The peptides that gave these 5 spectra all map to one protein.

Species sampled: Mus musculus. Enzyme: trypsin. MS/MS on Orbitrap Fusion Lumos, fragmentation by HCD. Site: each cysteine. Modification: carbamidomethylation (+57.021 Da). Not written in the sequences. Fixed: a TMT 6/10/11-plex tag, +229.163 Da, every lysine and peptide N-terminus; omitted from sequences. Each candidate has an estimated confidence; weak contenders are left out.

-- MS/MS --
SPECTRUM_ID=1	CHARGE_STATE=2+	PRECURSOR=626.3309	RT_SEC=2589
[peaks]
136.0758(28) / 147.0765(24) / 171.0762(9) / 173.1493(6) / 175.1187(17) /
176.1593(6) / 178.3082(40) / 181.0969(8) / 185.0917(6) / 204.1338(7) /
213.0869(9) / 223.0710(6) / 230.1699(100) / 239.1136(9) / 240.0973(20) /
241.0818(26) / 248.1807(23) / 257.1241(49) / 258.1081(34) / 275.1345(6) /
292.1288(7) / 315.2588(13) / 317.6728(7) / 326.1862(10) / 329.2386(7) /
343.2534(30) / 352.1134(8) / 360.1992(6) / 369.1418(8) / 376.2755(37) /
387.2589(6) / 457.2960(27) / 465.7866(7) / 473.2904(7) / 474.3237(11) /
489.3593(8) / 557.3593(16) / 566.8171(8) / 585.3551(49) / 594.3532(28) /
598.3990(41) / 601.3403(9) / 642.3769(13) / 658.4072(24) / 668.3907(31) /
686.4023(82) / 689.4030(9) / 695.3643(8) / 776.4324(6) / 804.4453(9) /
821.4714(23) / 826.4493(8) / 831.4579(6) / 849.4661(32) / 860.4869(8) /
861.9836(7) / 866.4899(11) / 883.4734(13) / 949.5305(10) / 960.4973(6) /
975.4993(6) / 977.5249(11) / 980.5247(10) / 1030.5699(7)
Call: INQTYQQQ
Probability: 0.99
Assignments:
Y immonium 136.0758
y1 147.0765
tag ion 230.1699
y2-H2O 257.1241
y2-NH3 258.1081
y2 275.1345
a1 315.2588
b1 343.2534
b2 457.2960
a3 557.3593
b3 585.3551
a4 658.4072
b4-H2O 668.3907
b4 686.4023
a5 821.4714
b5-H2O 831.4579
b5 849.4661
a6 949.5305
b6-NH3 960.4973
b6 977.5249

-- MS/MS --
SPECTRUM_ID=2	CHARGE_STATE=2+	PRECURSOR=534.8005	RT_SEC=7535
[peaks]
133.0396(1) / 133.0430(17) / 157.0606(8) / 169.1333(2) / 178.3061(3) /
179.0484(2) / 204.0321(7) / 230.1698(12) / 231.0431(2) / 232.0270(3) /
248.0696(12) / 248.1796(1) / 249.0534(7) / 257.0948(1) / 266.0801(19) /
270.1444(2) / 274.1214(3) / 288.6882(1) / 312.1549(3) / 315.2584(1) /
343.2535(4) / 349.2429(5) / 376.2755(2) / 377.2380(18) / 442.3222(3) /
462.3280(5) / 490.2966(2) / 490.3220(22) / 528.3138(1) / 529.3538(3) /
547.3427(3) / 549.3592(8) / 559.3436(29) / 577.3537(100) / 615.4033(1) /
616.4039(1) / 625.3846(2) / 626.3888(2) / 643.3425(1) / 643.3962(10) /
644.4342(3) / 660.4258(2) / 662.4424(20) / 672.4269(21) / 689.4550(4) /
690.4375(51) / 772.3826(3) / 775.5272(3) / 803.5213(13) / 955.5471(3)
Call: FLSILCS
Probability: 0.95
Assignments:
C(cam) immonium 133.0430
tag ion 230.1698
y2-H2O 248.0696
y2 266.0801
int. LC 274.1214
a1 349.2429
b1 377.2380
a2 462.3280
b2 490.3220
a3 549.3592
b3-H2O 559.3436
b3 577.3537
a4 662.4424
b4-H2O 672.4269
b4 690.4375
a5 775.5272
b5 803.5213

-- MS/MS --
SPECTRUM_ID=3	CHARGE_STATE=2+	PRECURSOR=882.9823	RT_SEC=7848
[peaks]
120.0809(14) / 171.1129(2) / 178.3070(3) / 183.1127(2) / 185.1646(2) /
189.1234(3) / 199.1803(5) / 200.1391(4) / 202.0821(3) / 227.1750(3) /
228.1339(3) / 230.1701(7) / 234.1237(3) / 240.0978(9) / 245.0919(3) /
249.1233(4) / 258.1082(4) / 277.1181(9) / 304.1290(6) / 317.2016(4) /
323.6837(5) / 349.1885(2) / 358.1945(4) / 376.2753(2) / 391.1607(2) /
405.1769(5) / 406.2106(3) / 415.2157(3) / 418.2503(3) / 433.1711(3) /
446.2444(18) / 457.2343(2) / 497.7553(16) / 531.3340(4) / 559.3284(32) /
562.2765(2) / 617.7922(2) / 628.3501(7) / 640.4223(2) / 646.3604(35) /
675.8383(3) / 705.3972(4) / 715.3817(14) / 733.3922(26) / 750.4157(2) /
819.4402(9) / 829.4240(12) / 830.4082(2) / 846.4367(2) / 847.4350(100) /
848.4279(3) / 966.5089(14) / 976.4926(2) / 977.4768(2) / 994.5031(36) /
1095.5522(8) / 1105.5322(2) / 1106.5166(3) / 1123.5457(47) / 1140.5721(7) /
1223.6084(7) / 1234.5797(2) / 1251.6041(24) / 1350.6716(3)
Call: SELSSNFEQVILGL
Probability: 0.99
Assignments:
F immonium 120.0809
y2-H2O 171.1129
y2 189.1234
int. IL-CO 199.1803
int. QV-CO 200.1391
int. SN 202.0821
int. IL 227.1750
int. QV 228.1339
tag ion 230.1701
int. EQ-H2O 240.0978
int. FE-CO 249.1233
int. EQ 258.1082
int. FE 277.1181
b1 317.2016
int. NFE 391.1607
int. FEQ 405.1769
a2 418.2503
b2 446.2444
a3 531.3340
b3 559.3284
b4-H2O 628.3501
b4 646.3604
a5 705.3972
b5-H2O 715.3817
b5 733.3922
a6 819.4402
b6-H2O 829.4240
b6-NH3 830.4082
b6 847.4350
a7 966.5089
b7-H2O 976.4926
b7-NH3 977.4768
b7 994.5031
a8 1095.5522
b8-H2O 1105.5322
b8-NH3 1106.5166
b8 1123.5457
a9 1223.6084
b9-NH3 1234.5797
b9 1251.6041
b10 1350.6716

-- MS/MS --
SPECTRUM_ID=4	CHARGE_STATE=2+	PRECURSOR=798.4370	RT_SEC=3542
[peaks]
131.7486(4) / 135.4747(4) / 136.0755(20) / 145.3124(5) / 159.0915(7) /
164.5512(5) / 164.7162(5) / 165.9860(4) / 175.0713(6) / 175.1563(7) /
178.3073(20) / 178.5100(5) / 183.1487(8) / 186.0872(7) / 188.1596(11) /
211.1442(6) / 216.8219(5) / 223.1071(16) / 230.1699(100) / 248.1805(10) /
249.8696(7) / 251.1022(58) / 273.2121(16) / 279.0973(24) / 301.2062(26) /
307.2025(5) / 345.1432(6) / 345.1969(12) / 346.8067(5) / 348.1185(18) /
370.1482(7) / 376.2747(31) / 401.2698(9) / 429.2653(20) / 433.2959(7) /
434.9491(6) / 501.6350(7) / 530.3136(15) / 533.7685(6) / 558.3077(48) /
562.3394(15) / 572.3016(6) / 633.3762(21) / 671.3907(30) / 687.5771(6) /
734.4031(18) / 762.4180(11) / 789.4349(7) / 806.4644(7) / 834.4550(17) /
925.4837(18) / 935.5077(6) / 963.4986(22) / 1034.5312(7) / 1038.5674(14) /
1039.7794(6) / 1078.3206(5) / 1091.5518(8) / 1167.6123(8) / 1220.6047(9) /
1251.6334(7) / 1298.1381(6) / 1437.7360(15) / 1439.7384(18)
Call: AQELYEAGEK
Probability: 0.99
Assignments:
Y immonium 136.0755
tag ion 230.1699
a1 273.2121
b1 301.2062
y1 376.2747
a2 401.2698
b2 429.2653
a3 530.3136
b3 558.3077
y3 562.3394
y4 633.3762
b4 671.3907
y5 762.4180
precursor-H2O^2 789.4349
a5 806.4644
b5 834.4550
y6 925.4837
a6 935.5077
b6 963.4986
b7 1034.5312
y7 1038.5674
b8 1091.5518
y8 1167.6123
b9 1220.6047

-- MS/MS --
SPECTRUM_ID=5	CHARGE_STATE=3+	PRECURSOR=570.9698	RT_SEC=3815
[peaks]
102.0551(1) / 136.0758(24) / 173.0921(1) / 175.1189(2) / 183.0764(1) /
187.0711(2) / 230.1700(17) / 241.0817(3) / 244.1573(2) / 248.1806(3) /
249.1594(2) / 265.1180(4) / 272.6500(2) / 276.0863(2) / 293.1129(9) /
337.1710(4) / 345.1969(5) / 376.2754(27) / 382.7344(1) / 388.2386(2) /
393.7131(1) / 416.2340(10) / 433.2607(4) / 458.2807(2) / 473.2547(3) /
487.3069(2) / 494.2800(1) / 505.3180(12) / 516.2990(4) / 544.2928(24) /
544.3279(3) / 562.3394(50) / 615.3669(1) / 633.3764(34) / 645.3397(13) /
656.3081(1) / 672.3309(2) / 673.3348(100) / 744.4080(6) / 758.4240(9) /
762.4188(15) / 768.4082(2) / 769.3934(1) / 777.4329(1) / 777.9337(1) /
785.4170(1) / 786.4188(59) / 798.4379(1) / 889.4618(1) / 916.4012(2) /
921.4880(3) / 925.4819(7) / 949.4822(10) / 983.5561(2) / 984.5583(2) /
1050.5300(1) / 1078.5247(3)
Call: DAQELYEAGEK
Probability: 0.99
Assignments:
E immonium 102.0551
Y immonium 136.0758
int. GE 187.0711
tag ion 230.1700
y2-H2O^2 244.1573
int. YE-CO 265.1180
int. YE 293.1129
b1 345.1969
y1 376.2754
a2 388.2386
b2 416.2340
y2-H2O 487.3069
y2 505.3180
a3 516.2990
b3 544.2928
y3-H2O 544.3279
y3 562.3394
y4-H2O 615.3669
y4 633.3764
a4 645.3397
b4-NH3 656.3081
b4 673.3348
y5-H2O 744.4080
a5 758.4240
y5 762.4188
b5-H2O 768.4082
b5-NH3 769.3934
b5 786.4188
a6 921.4880
y6 925.4819
b6 949.4822
a7 1050.5300
b7 1078.5247

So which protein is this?
Annexin A4 (Anxa4, P97429).

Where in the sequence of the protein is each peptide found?
SELSSNFEQVILGL (70-83), INQTYQQQ (124-131), DAQELYEAGEK (174-184), AQELYEAGEK (175-184), FLSILCS (193-199).

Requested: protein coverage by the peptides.
40 out of 319 residues (13%).